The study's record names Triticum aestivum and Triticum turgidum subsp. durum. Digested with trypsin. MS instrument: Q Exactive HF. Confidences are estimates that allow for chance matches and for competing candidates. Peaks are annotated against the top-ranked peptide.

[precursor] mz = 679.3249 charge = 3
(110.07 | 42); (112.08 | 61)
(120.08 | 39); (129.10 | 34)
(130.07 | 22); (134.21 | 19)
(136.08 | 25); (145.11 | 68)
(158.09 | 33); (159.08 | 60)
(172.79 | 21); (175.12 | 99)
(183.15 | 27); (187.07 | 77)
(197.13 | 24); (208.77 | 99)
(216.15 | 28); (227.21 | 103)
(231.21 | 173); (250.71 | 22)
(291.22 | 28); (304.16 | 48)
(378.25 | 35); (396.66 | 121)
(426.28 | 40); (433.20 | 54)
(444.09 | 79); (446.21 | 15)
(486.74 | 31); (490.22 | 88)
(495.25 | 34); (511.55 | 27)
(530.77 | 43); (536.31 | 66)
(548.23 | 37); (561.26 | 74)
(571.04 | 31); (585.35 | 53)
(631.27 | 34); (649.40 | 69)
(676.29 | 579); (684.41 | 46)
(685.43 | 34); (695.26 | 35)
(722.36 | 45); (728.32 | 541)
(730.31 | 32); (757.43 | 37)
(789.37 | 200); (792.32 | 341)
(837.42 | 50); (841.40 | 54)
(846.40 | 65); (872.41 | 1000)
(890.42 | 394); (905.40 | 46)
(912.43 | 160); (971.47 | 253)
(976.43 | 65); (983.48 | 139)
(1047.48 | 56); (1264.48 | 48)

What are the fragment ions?
175.12 = y(1), 304.16 = y(2), 433.20 = y(3), 548.23 = y(4), 695.26 = y(5), 792.32 = y(6), 396.66 = y(6)^2, 905.40 = y(7), 976.43 = y(8), 1047.48 = y(9), 490.22 = b(3), 561.26 = b(4), 676.29 = b(5), 789.37 = b(6), 890.42 = b(7), 158.09 = y(1)-NH3, 728.32 = y(6)-CH4SO, 841.40 = y(7)-CH4SO, 983.48 = y(9)-CH4SO, 872.41 = b(7)-H2O, 971.47 = b(8)-H2O, 159.08 = DA-CO internal, 187.07 = DA internal, 145.11 = cleaved tag

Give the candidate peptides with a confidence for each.
* [iTRAQ4plex]-ETDADITVAALPM[Oxidation]DEER (almost certain)

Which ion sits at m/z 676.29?
m/z 676.29 is b(5): the first 5 residues (ETDAD), charge 1+.